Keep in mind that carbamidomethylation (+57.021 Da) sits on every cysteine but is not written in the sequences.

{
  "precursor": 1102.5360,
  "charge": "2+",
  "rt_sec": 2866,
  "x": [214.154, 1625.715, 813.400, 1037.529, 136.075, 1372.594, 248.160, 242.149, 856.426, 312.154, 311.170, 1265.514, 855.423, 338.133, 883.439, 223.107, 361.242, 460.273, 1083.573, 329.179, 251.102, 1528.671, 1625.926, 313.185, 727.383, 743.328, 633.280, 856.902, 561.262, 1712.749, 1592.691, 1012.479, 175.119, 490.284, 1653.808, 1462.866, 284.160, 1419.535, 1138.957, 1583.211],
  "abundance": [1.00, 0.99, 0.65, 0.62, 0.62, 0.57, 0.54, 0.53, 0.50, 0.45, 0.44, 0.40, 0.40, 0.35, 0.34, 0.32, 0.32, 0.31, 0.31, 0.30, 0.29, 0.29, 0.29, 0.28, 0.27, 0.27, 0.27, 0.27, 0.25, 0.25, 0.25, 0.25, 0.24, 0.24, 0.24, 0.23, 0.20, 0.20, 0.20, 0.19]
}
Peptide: QISYSPGVCSIEHQQEITK
Confidence: 0.90
Theoretical neutral mass: 2203.0579 Da | Intensity explained: 40% | Bond coverage: 7 of 18 | From protein: Serine/threonine-protein kinase MRCK alpha (CDC42BPA, Q5VT25) | Residues: 670-688 | Species: Homo sapiens
Identified fragments: 136.075 -> Imm-Y, 214.154 -> a2, 242.149 -> b2, 248.160 -> y2, 311.170 -> b3-H2O, 312.154 -> b3-NH3, 329.179 -> b3, 338.133 -> int(SYS), 361.242 -> y3, 490.284 -> y4, 561.262 -> b5-H2O, 813.400 -> y14++, 856.902 -> y15++

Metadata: The origin of the sample is Homo sapiens. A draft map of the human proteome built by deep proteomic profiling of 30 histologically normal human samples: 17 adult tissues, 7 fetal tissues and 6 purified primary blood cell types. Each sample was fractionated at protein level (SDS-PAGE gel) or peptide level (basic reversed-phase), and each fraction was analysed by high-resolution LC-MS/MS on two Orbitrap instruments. Sample conditions: clinical group: histologically normal; time: adult; material: ovary; extract: basic reversed-phase peptide fractionation; method: basic reversed-phase fractionation, LTQ Orbitrap Elite; fraction: 03. Protein digestion was performed with trypsin. Fragmentation | HCD.